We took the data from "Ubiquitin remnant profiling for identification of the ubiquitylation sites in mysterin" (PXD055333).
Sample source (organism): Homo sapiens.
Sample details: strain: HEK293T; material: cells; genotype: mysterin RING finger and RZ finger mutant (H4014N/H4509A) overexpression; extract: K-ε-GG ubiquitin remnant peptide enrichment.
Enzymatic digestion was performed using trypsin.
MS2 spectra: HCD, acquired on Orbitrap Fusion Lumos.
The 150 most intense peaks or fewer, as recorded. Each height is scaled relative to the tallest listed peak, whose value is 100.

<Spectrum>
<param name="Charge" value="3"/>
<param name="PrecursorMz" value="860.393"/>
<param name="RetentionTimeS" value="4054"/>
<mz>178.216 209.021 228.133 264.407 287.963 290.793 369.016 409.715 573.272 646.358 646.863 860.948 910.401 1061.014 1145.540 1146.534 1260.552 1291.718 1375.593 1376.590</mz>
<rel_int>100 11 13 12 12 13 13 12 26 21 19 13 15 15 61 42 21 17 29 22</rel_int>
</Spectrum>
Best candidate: VQTDAFVSNELDDPDDLQC[Carbamidomethyl]K[GG]R
Estimated confidence: probable, 90%
Mods: carbamidomethylation on C19 and a diglycine remnant of ubiquitin on K20
Chemical formula: C106H167N31O42S
Backbone bonds with an ion: 5 of 20
Protein: Translation initiation factor eIF2B subunit delta (EIF2B4, Q9UI10)
Assignments: [(1145.54, "y8+"), (1146.53, "y8+ M+1"), (1375.59, "y10+"), (573.27, "y8++"), (1376.59, "y10+ M+1"), (1260.55, "y9+"), (228.13, "b2+"), (409.72, "y5++")]